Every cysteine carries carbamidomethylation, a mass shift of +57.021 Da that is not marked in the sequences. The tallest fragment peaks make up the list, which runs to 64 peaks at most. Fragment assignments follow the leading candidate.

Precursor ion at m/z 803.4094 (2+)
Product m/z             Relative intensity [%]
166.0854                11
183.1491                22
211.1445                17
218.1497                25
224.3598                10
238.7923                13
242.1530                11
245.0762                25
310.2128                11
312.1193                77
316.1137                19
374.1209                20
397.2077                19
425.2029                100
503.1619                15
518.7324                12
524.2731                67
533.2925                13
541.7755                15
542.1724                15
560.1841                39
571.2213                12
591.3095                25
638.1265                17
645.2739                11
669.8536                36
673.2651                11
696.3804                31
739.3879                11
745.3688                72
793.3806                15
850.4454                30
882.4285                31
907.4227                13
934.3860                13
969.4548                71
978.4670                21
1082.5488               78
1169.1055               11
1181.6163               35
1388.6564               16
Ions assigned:
y2: 218.1497
y5: 533.2925
y7: 745.3688
y8: 882.4285
y9: 969.4548
y10: 1082.5488
y10^2+: 541.7755
y11: 1181.6163
y11^2+: 591.3095
y13^2+: 696.3804
b3: 312.1193
b4: 425.2029
b5: 524.2731
b13: 1388.6564
a4: 397.2077
int PI-28: 183.1491
int PI: 211.1445
int PIV: 310.2128
Assignment: [Formyl]-GEPIVISHPDSEVAK
Probability correct: 90%
Next best: none close
Mods: formylation on the N-terminus | Formula: C70H112N18O25 | Monoisotopic mass: 1604.8046 Da | Mass error: -0.2 ppm | Backbone bonds with an ion: 9 of 14 | Species: Aquifex aeolicus

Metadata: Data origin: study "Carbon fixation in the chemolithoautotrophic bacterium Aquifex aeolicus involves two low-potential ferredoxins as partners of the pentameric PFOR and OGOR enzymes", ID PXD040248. Organism(s): Aquifex aeolicus. Sample conditions: strain: VF5; material: cells; medium: SME mineral medium with thiosulfate under H2/CO2; time: late exponential phase; extract: total protein extract (5% SDS), S-Trap digestion. The proteins had been digested by trypsin. The mass spectrometer used was Q Exactive, with HCD as the fragmentation method.